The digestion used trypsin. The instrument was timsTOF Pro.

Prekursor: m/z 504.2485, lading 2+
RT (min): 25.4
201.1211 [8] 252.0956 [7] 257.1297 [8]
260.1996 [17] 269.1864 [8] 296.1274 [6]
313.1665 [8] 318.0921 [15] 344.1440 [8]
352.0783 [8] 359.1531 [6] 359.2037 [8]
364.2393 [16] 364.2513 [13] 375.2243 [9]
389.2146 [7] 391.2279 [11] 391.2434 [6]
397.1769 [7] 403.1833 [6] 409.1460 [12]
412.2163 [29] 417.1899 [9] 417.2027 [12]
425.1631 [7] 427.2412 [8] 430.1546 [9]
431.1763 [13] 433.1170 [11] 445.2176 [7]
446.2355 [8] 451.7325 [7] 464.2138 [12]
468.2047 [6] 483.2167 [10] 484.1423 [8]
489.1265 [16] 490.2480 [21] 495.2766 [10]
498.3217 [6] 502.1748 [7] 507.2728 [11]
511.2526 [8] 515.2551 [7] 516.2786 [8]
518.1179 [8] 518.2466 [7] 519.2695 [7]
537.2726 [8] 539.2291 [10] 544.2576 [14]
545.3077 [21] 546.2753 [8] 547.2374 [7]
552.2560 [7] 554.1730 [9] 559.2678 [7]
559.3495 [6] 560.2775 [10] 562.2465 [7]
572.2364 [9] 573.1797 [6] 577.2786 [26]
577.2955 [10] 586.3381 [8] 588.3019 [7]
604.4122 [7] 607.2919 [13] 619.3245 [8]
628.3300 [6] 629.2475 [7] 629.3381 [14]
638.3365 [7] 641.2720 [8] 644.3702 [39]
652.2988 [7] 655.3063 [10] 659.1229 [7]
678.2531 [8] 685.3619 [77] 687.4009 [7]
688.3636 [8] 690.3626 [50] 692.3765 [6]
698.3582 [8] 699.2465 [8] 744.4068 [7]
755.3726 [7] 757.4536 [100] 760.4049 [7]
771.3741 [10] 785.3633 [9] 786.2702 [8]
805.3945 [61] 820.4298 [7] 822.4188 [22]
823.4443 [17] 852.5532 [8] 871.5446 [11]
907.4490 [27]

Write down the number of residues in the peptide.
The peptide has 9 residues.

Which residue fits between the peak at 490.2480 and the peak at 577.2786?
Here the gap is 87.0306, a match for serine (S) with its residue mass of 87.0320.

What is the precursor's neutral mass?
1006.482 Da. Working: subtract the proton mass 1.00728 from the m/z, then multiply by 2.

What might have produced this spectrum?
TTDISDDLK
Confidence: 99%

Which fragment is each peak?
y2 260.1996
y3 375.2243
y4 490.2480
y5 577.2786
y6 690.3626
y7 805.3945
b5 518.2466
y5-H2O 559.2678
y8-NH3(2+) 445.2176